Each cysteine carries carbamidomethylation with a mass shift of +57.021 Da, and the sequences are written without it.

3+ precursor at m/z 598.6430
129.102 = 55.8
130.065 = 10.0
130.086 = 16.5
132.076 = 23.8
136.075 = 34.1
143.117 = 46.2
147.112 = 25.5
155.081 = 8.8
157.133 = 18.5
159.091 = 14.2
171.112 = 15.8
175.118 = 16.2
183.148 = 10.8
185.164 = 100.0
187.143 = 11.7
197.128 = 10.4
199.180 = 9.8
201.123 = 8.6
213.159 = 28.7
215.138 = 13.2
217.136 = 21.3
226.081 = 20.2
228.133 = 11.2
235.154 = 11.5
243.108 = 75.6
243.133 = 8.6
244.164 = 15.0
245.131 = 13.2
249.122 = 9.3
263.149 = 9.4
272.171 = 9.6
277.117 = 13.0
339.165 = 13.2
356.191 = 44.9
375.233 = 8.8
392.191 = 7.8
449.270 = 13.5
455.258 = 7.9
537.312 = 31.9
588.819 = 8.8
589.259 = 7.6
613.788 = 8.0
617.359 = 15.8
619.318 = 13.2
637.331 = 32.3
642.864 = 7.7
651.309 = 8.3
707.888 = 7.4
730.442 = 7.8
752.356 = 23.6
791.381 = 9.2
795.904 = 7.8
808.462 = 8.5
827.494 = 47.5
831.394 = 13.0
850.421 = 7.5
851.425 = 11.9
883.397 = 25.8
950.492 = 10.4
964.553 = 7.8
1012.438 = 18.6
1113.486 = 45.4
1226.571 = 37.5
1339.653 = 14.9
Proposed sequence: VINQILTEMDGMSSKK (99%)
Share of listed intensity explained: 42%; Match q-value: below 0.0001; Neutral mass: 1792.907 Da
Annotation: 147.112 = y1; 449.270 = y4; 637.331 = y6; 752.356 = y7; 883.397 = y8; 1012.438 = y9; 1113.486 = y10; 1226.571 = y11; 613.788 = y11++; 1339.653 = y12; 791.381 = y14++; 213.159 = b2; 455.258 = b4; 129.102 = y1-H2O; 130.086 = y1-NH3; 619.318 = y6-H2O; 185.164 = a2; 356.191 = internal-INQ

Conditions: Sample organism: Sparus aurata. The sample: material: skin mucus; treatment: hypoxia. Proteins were proteolysed with trypsin. Acquisition instrument: Q Exactive.